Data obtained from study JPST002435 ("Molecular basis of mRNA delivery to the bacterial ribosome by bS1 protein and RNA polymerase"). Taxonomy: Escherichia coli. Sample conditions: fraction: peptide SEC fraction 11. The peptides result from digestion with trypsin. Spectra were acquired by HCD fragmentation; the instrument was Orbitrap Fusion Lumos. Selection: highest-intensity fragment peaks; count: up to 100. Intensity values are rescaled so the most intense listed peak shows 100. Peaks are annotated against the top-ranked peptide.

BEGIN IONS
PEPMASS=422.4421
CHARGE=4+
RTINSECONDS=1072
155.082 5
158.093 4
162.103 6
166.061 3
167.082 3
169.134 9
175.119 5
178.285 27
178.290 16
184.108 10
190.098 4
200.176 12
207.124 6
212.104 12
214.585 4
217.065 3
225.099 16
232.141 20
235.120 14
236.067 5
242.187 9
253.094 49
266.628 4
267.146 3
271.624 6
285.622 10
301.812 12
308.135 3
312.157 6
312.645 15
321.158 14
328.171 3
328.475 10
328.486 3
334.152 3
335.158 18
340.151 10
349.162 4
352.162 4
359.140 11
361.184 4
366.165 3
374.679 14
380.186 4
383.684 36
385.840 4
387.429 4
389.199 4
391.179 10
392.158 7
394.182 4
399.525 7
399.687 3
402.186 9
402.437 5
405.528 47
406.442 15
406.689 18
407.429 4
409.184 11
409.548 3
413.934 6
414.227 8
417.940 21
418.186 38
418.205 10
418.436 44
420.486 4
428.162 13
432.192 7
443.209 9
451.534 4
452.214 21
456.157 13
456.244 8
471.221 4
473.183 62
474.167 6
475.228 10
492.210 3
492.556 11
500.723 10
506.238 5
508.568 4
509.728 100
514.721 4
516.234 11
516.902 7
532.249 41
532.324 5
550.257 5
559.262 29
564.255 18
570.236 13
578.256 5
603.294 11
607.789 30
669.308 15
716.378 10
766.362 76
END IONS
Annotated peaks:
175.119 y1 +R
232.141 y2 +G
361.184 y3 +E
418.205 y4 +G
475.228 y5 +G
532.249 y6 +G
266.628 y6++
335.158 y7++ +H
766.362 y8 +P
383.684 y8++
452.214 y9++ +H
301.812 y9+++
340.151 y10+++ +D
559.262 y11++ +V
607.789 y12++ +P
405.528 y12+++
492.556 y14+++ +M[Oxidation]N
516.234 y15+++ +A
387.429 y15++++
212.104 b3 +GT[Dehydrated]A
359.140 b4 +M[Oxidation]
473.183 b5 +N
570.236 b6 +P
669.308 b7 +V
509.728 b10++ +DHP
578.256 b11++ +H
385.840 b11+++
158.093 y1-NH3
374.679 y8-H2O++
443.209 y9-H2O++
550.257 y11-H2O++
409.184 b5-CH4SO
456.157 b5-NH3
506.238 b6-CH4SO
500.723 b10-H2O++
184.108 a3
406.442 p-CH4SO++++
417.940 p-H2O++++
418.186 p-NH3++++
155.082 internal T[Dehydrated]A
207.124 internal HP-CO
225.099 internal DH-CO
235.120 internal HP
253.094 internal DH
312.157 internal PVD
349.162 internal PHGG
352.162 internal VDH
406.689 p-CH4SO++++ isotope
418.436 p-NH3++++ isotope
First choice: GT[Dehydrated]AM[Oxidation]NPVDHPHGGGEGR
ID confidence: good, 85%
Modified residues: dehydration on T2 and oxidation on M4
Molecular formula: C68H103N25O24S
Precursor error: +3.8 ppm
Explained intensity: 72%
Measured neutral mass: 1685.739 Da
Residues the ladder does not order: G1-T2